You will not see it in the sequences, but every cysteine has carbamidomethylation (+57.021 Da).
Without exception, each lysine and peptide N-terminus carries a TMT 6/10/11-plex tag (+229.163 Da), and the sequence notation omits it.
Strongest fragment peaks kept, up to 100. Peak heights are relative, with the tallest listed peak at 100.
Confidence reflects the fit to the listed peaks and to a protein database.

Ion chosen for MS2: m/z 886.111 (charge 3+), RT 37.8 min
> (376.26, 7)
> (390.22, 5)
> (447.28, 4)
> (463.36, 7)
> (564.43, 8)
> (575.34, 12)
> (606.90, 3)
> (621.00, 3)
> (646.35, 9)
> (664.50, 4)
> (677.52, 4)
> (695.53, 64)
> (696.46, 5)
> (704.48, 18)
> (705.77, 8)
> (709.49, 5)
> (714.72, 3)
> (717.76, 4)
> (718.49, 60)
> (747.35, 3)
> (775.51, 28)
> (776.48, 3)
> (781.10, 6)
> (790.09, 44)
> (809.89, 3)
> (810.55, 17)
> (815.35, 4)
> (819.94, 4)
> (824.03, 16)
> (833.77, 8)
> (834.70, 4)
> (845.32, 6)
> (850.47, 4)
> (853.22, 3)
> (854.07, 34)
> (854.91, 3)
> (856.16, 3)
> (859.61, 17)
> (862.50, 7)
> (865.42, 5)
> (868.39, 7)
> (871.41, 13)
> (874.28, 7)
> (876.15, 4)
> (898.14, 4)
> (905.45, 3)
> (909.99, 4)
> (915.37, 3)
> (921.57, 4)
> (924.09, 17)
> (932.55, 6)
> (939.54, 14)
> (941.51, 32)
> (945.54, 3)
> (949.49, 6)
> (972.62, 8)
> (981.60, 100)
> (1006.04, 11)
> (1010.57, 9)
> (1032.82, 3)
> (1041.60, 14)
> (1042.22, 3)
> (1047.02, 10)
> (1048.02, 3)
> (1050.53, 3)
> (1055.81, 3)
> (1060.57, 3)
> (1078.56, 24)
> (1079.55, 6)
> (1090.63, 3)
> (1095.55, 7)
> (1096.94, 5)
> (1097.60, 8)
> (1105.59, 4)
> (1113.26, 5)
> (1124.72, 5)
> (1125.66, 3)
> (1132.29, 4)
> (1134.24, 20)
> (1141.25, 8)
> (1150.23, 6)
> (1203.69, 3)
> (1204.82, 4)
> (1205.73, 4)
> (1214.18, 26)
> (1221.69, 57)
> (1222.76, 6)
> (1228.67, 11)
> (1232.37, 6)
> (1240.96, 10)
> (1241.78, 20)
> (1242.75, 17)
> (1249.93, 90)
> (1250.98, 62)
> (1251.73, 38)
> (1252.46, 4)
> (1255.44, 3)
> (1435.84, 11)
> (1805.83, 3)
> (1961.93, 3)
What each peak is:
376.26,y1+
463.36,y2+
564.43,y3+
695.53,y4+
810.55,y5+
939.54,y6+
1010.57,y7+
1124.72,y8+
1221.69,y9+
790.09,y10++
854.07,y11++
898.14,y12++
941.51,y13++
1006.04,y14++
1041.60,y15++
1105.59,y16++
1134.24,y17++
390.22,b1+
447.28,b2+
575.34,b3+
646.35,b4+
775.51,b5+
862.50,b6+
949.49,b7+
1078.56,b8+
1435.84,b9+
718.49,b9++
824.03,b11++
859.61,b12++
924.09,b13++
1961.93,b14+
981.60,b14++
1047.02,b15++
1097.60,b16++
1141.25,b17++
677.52,y4-H2O+
1203.69,y9-H2O+
1060.57,b8-H2O+
1050.53,a8+
696.46,y4+ 13C
776.48,b5+ 13C
1079.55,b8+ 13C
1125.66,y8+ 13C
1222.76,y9+ 13C
Putative peptide: CGQAESSEKPNAEDMTSK, 0.99
Modifications: only the fixed ones
Molecular formula: C100[13C]12H185N26[15N]3O40S2
Calculated mass: 2655.3089 Da
Intensity explained: 59%
Backbone bonds with an ion: 17 of 17
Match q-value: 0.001
Protein: Protein arginine N-methyltransferase 1 (PRMT1, Q99873)
Position in protein: 33-50
Taxon: Homo sapiens
Precursor neutral mass: 2655.311 Da
Peptide ends: one end was not made by the enzyme
Residues whose order the peaks leave open: none

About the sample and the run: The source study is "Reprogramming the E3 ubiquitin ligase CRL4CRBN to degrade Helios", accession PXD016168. Taxon: Homo sapiens. Recorded for this sample: run type: fraction series; strain: Jurkat; material: cells; health: T-cell acute lymphoblastic leukemia cell line; time: 4 hours; tmt channels: vehicle (DMSO) x3, ALV1 1 µM, ALV2 1 µM; fraction: 12. The proteins underwent trypsin digestion. Instrument: Orbitrap Fusion Lumos (fragmentation by CID). Fragment tolerance: 0.5 m/z.